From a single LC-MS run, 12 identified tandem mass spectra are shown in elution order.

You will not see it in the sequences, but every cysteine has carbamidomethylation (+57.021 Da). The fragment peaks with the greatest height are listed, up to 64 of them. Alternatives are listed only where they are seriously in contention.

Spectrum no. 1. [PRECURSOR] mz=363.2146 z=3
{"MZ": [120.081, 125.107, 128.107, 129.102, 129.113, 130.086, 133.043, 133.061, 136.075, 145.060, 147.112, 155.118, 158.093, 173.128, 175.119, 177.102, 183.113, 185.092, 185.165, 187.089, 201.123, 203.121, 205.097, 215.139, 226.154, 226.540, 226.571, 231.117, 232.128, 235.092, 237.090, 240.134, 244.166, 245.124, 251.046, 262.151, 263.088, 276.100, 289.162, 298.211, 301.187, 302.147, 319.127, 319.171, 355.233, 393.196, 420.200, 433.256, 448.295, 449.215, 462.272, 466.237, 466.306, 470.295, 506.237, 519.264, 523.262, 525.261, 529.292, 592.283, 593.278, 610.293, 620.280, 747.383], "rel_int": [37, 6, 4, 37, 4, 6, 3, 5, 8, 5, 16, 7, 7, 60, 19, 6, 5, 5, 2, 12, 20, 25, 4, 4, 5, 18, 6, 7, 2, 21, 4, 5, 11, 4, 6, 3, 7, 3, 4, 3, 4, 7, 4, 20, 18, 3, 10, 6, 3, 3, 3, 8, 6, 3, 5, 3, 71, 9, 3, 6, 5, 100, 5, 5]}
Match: LVKEVVMNR (90%)
Molecular formula: C47H86N14O13S
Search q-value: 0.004
Organism: Fervidobacterium changbaicum
Annotation: 129.113 immonium R, 158.093 y1-NH3, 175.119 y1, 185.165 a2, 289.162 y2, 420.200 y3, 470.295 b4, 519.264 y4, 747.383 y6

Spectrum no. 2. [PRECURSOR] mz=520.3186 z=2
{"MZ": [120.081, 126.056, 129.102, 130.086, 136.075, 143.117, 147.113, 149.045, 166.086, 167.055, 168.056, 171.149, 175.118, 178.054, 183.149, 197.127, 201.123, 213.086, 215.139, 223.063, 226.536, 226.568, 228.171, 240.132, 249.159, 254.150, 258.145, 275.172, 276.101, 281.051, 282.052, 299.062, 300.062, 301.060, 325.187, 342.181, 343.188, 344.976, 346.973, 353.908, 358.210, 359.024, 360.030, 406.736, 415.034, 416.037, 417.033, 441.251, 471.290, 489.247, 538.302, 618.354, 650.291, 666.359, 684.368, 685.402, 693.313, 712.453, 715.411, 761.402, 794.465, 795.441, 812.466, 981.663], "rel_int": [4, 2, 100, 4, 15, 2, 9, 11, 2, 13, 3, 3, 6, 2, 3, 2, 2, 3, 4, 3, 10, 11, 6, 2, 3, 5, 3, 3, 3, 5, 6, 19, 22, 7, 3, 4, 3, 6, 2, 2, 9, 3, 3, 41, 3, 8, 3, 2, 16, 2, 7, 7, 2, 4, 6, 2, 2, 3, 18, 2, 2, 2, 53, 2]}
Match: VKPPFPVQK (99%)
Molecular formula: C51H82N12O11
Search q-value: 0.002
Organism: Fervidobacterium changbaicum
Annotation: 120.081 immonium F, 129.102 y1-H2O, 130.086 y1-NH3, 147.113 y1, 228.171 b2, 258.145 y2-NH3, 275.172 y2, 325.187 b6-NH3++, 342.181 internal-PPF, 358.210 y6++, 406.736 y7++, 441.251 internal-PFPV, 471.290 y4, 538.302 internal-PPFPV, 618.354 y5, 666.359 internal-PPFPVQ, 715.411 y6, 795.441 y7-NH3, 812.466 y7

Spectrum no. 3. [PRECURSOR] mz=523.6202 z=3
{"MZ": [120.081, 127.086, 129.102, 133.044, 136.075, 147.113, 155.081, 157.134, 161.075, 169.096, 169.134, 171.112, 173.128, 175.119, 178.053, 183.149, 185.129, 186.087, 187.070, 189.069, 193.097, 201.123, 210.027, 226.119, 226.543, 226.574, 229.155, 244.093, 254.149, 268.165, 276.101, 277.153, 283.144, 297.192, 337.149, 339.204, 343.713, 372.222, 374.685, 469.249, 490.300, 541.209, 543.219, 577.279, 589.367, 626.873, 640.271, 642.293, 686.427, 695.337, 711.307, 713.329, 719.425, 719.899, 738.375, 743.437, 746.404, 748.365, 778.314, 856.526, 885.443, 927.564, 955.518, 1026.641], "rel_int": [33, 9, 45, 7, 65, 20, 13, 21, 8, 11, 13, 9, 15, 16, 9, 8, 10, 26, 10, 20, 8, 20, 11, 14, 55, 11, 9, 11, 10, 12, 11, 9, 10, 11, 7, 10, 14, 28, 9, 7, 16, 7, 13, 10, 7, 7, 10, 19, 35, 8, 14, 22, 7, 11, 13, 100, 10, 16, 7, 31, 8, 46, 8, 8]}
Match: MGEGPAVAIGPVTNKK (99%)
Molecular formula: C68H117N19O21S
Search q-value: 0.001
Organism: Fervidobacterium changbaicum
Annotation: 129.102 y1-H2O, 147.113 y1, 161.075 a2, 189.069 b2, 226.119 internal-GPA, 244.093 internal-GEG, 254.149 internal-GPV, 268.165 internal-PAV, 339.204 internal-PAVA, 343.713 y6++, 372.222 y7++, 490.300 y4, 543.219 b6, 589.367 y5, 642.293 b7, 686.427 y6, 713.329 b8, 743.437 y7, 856.526 y8, 927.564 y9, 1026.641 y10

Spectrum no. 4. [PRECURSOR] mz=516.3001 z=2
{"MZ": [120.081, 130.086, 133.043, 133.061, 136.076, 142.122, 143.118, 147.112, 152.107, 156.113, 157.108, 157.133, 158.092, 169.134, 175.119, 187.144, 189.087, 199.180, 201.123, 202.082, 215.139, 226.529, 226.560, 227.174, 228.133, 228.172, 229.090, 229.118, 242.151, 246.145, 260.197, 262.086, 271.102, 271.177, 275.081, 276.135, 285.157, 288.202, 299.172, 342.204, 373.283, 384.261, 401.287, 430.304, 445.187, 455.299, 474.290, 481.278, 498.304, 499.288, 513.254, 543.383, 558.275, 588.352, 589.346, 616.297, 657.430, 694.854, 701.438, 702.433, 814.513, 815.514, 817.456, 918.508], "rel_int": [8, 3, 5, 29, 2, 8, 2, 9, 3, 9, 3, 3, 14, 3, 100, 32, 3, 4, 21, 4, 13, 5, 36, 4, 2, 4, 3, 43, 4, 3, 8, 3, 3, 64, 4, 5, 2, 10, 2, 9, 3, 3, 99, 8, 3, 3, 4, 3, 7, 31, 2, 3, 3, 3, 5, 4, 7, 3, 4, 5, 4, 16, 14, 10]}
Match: LTCNLGILK (90%)
Molecular formula: C45H82N12O13S
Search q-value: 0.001
Organism: Fervidobacterium changbaicum
Annotation: 130.086 y1-NH3, 133.043 immonium C(cam), 147.112 y1, 187.144 a2, 215.139 b2, 260.197 y2, 373.283 y3, 430.304 y4, 543.383 y5, 657.430 y6, 817.456 y7, 918.508 y8

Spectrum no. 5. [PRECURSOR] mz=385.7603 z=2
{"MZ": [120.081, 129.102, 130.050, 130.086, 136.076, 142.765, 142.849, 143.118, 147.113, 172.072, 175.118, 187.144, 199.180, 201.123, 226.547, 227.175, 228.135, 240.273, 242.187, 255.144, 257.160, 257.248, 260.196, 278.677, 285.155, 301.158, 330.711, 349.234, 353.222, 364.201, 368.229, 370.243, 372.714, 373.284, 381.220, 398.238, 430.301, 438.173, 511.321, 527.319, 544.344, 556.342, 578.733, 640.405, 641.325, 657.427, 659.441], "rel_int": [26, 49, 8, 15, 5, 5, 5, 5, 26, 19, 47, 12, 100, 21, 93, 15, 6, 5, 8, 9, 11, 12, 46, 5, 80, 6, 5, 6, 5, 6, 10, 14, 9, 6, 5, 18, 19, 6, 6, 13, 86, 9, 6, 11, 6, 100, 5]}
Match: ILNGLLK (99%)
Molecular formula: C36H67N9O9
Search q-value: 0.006
Organism: Fervidobacterium changbaicum
Annotation: 129.102 y1-H2O, 130.086 y1-NH3, 147.113 y1, 172.072 internal-NG, 199.180 a2, 227.175 b2, 228.135 internal-LN, 242.187 y2-H2O, 260.196 y2, 285.155 internal-LNG, 370.243 a4, 373.284 y3, 398.238 b4, 430.301 y4, 511.321 b5, 527.319 y5-NH3, 544.344 y5, 640.405 y6-NH3, 657.427 y6

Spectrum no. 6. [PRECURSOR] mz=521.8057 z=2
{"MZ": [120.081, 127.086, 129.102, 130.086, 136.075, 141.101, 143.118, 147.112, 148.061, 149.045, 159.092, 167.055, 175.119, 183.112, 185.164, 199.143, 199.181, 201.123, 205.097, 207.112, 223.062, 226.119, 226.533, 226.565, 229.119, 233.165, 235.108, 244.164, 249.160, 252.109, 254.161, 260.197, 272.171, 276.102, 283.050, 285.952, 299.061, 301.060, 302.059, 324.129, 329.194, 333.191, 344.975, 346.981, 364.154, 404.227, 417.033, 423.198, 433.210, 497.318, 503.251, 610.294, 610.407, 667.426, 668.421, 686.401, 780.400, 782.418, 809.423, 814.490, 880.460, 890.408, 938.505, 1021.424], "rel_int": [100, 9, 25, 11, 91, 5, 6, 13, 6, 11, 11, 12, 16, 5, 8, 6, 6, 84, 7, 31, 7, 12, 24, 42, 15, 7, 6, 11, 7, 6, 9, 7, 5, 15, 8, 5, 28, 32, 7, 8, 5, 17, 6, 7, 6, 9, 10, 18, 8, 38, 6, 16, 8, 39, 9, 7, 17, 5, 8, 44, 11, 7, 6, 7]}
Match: DIFGLPRPK (99%)
Molecular formula: C49H79N13O12
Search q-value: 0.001
Organism: Fervidobacterium changbaicum
Annotation: 120.081 immonium F, 129.102 y1-H2O, 130.086 y1-NH3, 147.112 y1, 201.123 a2, 229.119 b2, 244.164 y2, 249.160 y4++, 433.210 b4, 497.318 y4, 610.407 y5, 667.426 y6, 782.418 b7-NH3, 814.490 y7

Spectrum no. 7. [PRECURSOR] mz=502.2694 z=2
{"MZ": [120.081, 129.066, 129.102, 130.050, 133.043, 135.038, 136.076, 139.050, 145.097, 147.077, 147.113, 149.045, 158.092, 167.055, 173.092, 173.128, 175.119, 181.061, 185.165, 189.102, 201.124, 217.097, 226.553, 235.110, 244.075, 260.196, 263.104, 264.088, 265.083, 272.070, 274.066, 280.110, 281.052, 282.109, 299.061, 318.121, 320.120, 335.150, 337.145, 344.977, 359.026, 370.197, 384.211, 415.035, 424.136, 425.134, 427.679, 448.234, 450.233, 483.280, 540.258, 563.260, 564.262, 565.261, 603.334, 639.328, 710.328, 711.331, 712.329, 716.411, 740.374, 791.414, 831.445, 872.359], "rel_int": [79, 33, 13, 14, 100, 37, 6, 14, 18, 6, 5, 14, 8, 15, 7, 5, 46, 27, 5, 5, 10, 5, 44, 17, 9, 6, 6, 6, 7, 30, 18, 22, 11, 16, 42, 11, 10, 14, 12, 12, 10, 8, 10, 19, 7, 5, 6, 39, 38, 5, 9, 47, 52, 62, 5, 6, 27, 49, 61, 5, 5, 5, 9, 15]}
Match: TADLLDDIK (90%)
Molecular formula: C43H74N10O17
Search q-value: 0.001
Organism: Fervidobacterium changbaicum
Annotation: 129.102 y1-H2O, 145.097 a2, 147.113 y1, 173.092 b2, 260.196 y2, 603.334 y5, 716.411 y6, 831.445 y7

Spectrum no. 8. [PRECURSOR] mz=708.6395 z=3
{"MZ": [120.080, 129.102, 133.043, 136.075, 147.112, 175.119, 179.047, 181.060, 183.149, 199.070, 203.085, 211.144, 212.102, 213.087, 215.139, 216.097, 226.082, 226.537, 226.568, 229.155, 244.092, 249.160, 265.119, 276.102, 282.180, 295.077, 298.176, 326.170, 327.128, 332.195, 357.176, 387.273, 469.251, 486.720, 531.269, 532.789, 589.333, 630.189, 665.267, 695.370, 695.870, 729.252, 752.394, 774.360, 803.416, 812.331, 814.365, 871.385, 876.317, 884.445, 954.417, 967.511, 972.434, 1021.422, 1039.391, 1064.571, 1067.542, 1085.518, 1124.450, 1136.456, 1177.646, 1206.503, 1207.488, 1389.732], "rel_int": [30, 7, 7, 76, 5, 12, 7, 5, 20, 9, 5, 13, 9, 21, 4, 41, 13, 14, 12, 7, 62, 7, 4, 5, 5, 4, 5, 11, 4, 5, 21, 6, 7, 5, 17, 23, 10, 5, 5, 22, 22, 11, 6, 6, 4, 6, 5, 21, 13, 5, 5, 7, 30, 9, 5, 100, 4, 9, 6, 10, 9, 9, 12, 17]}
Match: M(+15.99)M(+15.99)GYDVFYLTGTDEHGQK (99%)
Molecular formula: C92H134N22O32S2
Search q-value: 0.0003
Organism: Fervidobacterium changbaicum
Annotation: 120.080 immonium F, 129.102 y1-H2O, 136.075 immonium Y, 147.112 y1, 295.077 b2, 332.195 y3, 469.251 y4, 486.720 y9++, 630.189 b5, 729.252 b6, 814.365 y7, 871.385 y8, 876.317 b7, 954.417 y9-H2O, 972.434 y9, 1039.391 b8, 1085.518 y10

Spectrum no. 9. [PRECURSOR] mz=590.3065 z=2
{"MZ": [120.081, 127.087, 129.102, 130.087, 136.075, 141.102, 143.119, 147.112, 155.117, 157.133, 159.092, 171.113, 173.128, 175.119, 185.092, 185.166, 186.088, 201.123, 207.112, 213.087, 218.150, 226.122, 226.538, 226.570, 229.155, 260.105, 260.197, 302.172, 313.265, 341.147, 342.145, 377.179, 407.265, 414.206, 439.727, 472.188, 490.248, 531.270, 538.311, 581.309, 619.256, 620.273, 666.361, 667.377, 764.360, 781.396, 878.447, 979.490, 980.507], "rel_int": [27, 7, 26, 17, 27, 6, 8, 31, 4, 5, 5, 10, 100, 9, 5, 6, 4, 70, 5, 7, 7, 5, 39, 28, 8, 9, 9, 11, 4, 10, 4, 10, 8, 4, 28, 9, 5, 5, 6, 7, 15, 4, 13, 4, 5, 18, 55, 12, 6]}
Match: SLTPDQMFIK (99%)
Molecular formula: C53H86N12O16S
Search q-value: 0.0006
Organism: Fervidobacterium changbaicum
Annotation: 120.081 immonium F, 129.102 y1-H2O, 130.087 y1-NH3, 147.112 y1, 173.128 a2, 185.092 internal-PD-CO, 201.123 b2, 213.087 internal-PD, 260.105 internal-QM, 260.197 y2, 302.172 b3, 341.147 internal-PDQ, 407.265 y3, 439.727 y7++, 472.188 internal-PDQM, 490.248 y8++, 538.311 y4, 581.309 precursor-H2O++, 619.256 internal-PDQMF, 666.361 y5, 764.360 y6-NH3, 781.396 y6, 878.447 y7, 979.490 y8

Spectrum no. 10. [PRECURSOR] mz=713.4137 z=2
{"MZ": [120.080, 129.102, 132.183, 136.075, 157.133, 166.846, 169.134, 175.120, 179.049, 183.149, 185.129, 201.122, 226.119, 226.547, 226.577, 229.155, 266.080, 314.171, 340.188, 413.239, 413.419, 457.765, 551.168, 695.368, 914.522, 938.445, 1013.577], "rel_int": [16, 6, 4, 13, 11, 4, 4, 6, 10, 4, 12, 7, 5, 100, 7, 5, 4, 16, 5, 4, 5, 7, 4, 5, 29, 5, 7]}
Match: ALEVVPEIVELSK (90%)
Molecular formula: C65H112N14O21
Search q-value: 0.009
Organism: Fervidobacterium changbaicum
Annotation: 129.102 y1-H2O, 157.133 a2, 185.129 b2, 314.171 b3, 340.188 internal-PEI, 413.239 b4, 457.765 y8++, 914.522 y8, 1013.577 y9

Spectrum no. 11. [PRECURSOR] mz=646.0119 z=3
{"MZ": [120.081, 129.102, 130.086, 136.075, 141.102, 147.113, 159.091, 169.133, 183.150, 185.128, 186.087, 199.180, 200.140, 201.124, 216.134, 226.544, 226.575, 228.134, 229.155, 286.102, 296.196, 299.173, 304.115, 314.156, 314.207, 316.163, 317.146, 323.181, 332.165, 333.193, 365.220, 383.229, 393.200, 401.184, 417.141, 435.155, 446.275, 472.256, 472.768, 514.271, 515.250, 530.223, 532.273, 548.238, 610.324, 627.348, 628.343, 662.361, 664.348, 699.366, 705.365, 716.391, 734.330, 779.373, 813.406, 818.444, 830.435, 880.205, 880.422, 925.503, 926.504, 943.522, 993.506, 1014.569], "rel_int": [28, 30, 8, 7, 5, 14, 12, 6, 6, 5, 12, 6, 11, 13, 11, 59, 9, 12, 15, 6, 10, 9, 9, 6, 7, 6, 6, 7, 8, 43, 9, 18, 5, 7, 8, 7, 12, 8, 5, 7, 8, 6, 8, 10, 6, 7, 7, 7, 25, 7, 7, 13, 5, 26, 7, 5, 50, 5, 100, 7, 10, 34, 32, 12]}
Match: SKTTNLANLITDSMLWK (99%)
Molecular formula: C85H142N22O27S
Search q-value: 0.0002
Organism: Fervidobacterium changbaicum
Annotation: 129.102 y1-H2O, 130.086 y1-NH3, 147.113 y1, 185.128 internal-LA, 186.087 internal-AN, 200.140 internal-NL-CO, 216.134 b2, 228.134 internal-NL, 286.102 internal-TDS-H2O, 299.173 b3-H2O, 304.115 internal-TDS, 316.163 y2-NH3, 317.146 internal-TTN, 323.181 b6++, 332.165 internal-SML, 333.193 y2, 435.155 internal-TDSM, 446.275 y3, 515.250 b5-NH3, 532.273 b5, 627.348 b6-H2O, 664.348 y5, 699.366 b7-NH3, 716.391 b7, 779.373 y6, 813.406 b8-NH3, 830.435 b8, 880.422 y7, 925.503 b9-H2O, 943.522 b9, 993.506 y8

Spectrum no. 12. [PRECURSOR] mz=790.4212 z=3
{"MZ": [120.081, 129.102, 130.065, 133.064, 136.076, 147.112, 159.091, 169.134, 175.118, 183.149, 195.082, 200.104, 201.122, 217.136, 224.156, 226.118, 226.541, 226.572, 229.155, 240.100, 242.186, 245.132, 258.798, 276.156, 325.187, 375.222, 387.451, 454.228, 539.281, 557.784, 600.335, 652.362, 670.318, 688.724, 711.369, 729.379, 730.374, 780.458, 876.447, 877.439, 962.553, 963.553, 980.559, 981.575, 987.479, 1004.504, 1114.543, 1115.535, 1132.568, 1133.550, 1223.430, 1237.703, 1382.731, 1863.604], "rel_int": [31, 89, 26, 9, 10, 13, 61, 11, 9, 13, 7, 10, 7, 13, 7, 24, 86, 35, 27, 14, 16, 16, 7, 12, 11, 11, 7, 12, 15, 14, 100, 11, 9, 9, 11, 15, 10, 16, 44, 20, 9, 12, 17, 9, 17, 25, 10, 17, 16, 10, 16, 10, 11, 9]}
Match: IKPVENVLSWAQQFEPQVEK (99%)
Molecular formula: C109H169N27O32
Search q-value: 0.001
Organism: Fervidobacterium changbaicum
Annotation: 120.081 immonium F, 129.102 y1-H2O, 147.112 y1, 159.091 immonium W, 200.104 internal-AQ, 201.122 internal-LS, 226.118 internal-PQ, 242.186 b2, 276.156 y2, 325.187 internal-PQV, 375.222 y3, 454.228 internal-EPQV, 539.281 internal-PVENV, 557.784 y9-H2O++, 600.335 y5, 652.362 internal-PVENVL, 711.369 y6-H2O, 729.379 y6, 780.458 b7, 876.447 y7, 962.553 b9-H2O, 963.553 b9-NH3, 987.479 y8-NH3, 1004.504 y8, 1114.543 y9-H2O, 1115.535 y9-NH3, 1132.568 y9, 1237.703 b11

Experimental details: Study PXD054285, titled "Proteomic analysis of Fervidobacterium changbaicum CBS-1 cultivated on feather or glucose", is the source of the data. The material is from Fervidobacterium changbaicum. Comparative shotgun proteomics of the thermophilic bacterium Fervidobacterium changbaicum CBS-1 grown anaerobically on chicken feather or glucose as sole carbon source. Cellular proteome and exoproteome were analysed to find enzymes involved in feather keratin degradation. For digestion, trypsin was used. The instrument in this experiment was Orbitrap Exploris 480.